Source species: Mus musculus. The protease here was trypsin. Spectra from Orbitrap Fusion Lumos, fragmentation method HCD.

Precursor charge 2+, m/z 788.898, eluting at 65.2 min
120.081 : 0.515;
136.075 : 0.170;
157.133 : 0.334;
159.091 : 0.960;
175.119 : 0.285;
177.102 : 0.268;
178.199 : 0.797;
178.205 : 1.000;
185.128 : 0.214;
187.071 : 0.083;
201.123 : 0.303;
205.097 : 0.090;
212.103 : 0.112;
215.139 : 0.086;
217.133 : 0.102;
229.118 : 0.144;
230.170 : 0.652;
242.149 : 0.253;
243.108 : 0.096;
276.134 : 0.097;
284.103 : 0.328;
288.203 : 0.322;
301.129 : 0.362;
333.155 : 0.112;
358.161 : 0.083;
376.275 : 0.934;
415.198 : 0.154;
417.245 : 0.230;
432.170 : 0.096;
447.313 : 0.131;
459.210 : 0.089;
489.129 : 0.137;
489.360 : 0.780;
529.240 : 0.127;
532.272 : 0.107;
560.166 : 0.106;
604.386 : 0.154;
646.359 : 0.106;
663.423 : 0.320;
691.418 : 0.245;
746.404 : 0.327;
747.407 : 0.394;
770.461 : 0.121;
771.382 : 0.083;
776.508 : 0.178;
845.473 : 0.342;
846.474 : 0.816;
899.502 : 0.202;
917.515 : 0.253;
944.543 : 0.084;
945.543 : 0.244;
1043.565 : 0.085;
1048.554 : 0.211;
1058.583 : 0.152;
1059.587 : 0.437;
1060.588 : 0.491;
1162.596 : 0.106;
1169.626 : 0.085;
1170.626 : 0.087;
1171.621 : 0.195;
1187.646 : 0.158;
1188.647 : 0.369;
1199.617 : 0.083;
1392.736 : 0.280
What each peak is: imm. W = 159.091, a2 = 201.123, b2 = 229.118, tag ion = 230.170, y1 = 376.275, b3 = 415.198, internal WNM = 432.170, y2 = 489.360, b4 = 529.240, y3 = 604.386, y4 = 691.418, y5-H2O = 770.461, y6-H2O = 899.502, y6 = 917.515, y7 = 1048.554, y8 = 1162.596
Sequence: DIWNMEPSDLK(+229.16)
Certainty: confident
PTMs: a TMT 6/10/11-plex tag on K11 | Molecular formula: C67[13C]4H110N15[15N]O22S | Theoretical neutral mass: 1575.7806 Da | Share of listed intensity explained: 32% | Bond coverage: 8 of 10 | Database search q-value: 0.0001 | Source protein: Glycogen phosphorylase, liver form (Pygl, Q9ET01) | Position in protein: 824-834 | Taxon: Mus musculus | Precursor neutral mass: 1575.781 Da | Order taken from the database: D1-I2, E6-P7